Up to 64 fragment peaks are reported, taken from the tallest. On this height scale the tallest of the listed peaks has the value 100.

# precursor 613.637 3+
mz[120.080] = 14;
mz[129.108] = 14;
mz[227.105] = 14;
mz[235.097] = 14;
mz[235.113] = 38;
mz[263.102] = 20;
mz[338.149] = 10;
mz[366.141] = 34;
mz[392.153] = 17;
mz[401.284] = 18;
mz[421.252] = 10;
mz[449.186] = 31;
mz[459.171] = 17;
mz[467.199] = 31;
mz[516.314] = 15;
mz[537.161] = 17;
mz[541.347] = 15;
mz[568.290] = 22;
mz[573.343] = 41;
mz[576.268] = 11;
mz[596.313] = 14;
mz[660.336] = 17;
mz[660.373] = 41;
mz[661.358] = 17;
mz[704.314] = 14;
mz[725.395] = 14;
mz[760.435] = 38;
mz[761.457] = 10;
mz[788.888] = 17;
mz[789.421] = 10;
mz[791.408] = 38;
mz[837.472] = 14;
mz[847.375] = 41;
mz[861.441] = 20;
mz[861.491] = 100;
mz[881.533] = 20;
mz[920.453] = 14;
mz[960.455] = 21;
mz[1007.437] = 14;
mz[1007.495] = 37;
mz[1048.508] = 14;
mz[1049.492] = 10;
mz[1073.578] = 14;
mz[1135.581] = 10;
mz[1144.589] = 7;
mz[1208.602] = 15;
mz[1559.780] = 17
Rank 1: DFEQALKSEMSGDLLR
Confidence: 99%
Modified residues: none
Molecular formula: C78H127N21O28S
Calculated monoisotopic mass: 1837.8880 Da
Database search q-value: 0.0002
From protein: Annexin (D915_003086, A0A4E0S0Z4)
Neutral mass: 1837.889 Da
Fragment matches:
120.080	F immonium
263.102	b2
401.284	y3
516.314	y4
568.290	y10++
573.343	y5
660.373	y6
704.314	b6
788.888	y14++
791.408	y7
920.453	y8
1007.495	y9
1048.508	b9
1135.581	y10
1559.780	y14-NH3

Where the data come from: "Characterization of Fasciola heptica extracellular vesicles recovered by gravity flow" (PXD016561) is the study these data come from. The sample was prepared from Fasciola hepatica. Recorded for this sample: material: extracellular vesicles from excretory-secretory products; time: adult stage, 5 h culture; extract: gravity flow dialysis isolation. Protease for the digest: trypsin.